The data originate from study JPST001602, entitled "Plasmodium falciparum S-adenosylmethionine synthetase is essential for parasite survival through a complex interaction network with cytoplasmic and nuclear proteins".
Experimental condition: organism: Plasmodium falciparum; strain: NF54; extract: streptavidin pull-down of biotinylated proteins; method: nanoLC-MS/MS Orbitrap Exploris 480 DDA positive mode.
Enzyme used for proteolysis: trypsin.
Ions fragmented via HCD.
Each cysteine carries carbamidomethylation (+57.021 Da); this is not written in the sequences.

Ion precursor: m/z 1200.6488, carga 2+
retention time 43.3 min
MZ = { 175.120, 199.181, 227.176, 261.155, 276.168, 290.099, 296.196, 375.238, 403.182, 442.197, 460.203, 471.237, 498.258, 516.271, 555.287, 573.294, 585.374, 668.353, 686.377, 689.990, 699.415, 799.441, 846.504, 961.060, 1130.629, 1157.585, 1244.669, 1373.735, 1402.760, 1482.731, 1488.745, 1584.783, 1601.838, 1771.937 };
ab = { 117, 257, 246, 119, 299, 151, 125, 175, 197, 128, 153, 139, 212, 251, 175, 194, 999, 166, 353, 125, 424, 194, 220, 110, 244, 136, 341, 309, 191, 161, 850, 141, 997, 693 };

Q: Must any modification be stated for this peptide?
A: None to report.

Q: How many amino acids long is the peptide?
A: 22 residues in total.

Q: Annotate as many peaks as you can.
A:
ion	m/z
y1 +R	175.120
y2 +T	276.168
y3 +V	375.238
y5 +PI	585.374
y6 +N	699.415
y10	1130.629
y11 +N	1244.669
y12 +E	1373.735
y13 +D	1488.745
y14 +L	1601.838
y16 +GI	1771.937
b2 +LI	227.176
b5 +SSD	516.271
b7 +LG	686.377
y14-NH3	1584.783
b3-H2O	296.196
b5-H2O	498.258
b7-H2O	668.353
a2	199.181
internal-SSD	290.099
internal-ISSD	403.182

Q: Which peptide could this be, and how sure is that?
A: LISSDLGILDENGNLFNPIVTR (confident)

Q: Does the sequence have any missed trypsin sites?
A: Zero missed sites.